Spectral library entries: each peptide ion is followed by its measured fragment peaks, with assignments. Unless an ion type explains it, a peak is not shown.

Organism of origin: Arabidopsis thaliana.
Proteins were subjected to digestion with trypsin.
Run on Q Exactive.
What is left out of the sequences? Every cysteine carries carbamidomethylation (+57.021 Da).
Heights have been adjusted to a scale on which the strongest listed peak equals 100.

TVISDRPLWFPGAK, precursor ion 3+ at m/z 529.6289
'372.229','28'[y4]  '519.292','8'[y5]  '536.309','10'[y9^2]  '637.336','37'[y11^2]  '684.880','5'[y12-18^2]  '693.886','100'[y12^2]  '743.415','5'[y13^2]  '915.508','6'[y8]  '1169.610','7'[y10-17]
Estimated confidence: 99%

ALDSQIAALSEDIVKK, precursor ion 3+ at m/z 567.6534
'444.207','10'[internal LDSQ]  '593.859','7'[y11^2]  '602.383','6'[y5]  '628.328','5'[b6]  '648.875','7'[y12-18^2]  '731.433','8'[y6]  '758.910','17'[y14^2]  '818.464','46'[y7]  '931.549','28'[y8]  '1002.585','56'[y9]
'1073.623','100'[y10]  '1186.707','33'[y11]
Estimated confidence: 99%